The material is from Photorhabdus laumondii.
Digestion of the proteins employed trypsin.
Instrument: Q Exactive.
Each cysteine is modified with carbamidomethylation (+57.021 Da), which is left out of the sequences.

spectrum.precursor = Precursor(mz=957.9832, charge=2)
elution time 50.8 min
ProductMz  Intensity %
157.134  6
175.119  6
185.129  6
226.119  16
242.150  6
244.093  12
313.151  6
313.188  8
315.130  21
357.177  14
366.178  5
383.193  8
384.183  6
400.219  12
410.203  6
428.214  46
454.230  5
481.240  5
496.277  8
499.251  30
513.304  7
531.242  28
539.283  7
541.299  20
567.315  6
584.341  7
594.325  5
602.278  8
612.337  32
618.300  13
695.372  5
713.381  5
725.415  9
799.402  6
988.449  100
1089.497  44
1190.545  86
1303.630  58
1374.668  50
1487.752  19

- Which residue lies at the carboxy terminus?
  R, that is, arginine.

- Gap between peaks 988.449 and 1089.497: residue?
  The distance between the peaks is 101.048, which fits the residue mass of threonine (T), 101.048.

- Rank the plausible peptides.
  AIDGALALTTPASDEQWR
ID confidence: 99%
Alternative assignments: -

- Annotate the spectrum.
  a2 at 157.134 | y1 at 175.119 | b2 at 185.129 | internal GAL at 242.150 | internal DGA at 244.093 | internal GALA at 313.188 | b4 at 357.177 | a5 at 400.219 | b5-H2O at 410.203 | b5 at 428.214 | a6 at 513.304 | b6 at 541.299 | a7 at 584.341 | b7-H2O at 594.325 | b7 at 612.337 | y4 at 618.300 | b8 at 725.415 | y15-H2O^2 at 799.402 | y8 at 988.449 | y9 at 1089.497 | y10 at 1190.545 | y11 at 1303.630 | y12 at 1374.668 | y13 at 1487.752